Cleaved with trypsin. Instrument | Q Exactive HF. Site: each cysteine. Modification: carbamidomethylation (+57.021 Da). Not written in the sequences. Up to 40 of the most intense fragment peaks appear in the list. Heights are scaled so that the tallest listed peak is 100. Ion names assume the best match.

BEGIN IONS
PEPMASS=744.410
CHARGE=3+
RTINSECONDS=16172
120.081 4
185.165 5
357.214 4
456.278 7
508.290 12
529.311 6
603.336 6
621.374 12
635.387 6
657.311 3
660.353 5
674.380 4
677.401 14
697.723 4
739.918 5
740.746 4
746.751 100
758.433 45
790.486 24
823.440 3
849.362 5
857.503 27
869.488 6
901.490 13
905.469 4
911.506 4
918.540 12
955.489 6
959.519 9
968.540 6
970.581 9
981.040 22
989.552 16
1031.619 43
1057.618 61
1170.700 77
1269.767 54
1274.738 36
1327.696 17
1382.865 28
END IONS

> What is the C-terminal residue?
R (arginine).

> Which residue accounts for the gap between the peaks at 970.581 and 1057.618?
Taking the difference yields 87.037, in agreement with serine (S), residue mass 87.032.

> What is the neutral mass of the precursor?
Evaluating 3 × (m/z − 1.00728) gives 2230.208 Da.

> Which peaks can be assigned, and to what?
y10 = 1170.700, y9 = 1057.618, y11 = 1269.767, y6 = 758.433, y12 = 1382.865, y7 = 857.503, y5 = 621.374, y4 = 508.290, y8 = 970.581, y11++ = 635.387, y9++ = 529.311, b7 = 849.362

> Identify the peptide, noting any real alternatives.
VVQM[Oxidation]CSQIVLSLVHIYAVR
How sure: 99%
Probably co-isolated: VISGVLQLGNIVFK, charge 2, m/z 743.96; its peaks: b4 = 357.214, y6 = 677.401, y7 = 790.486, y8 = 918.540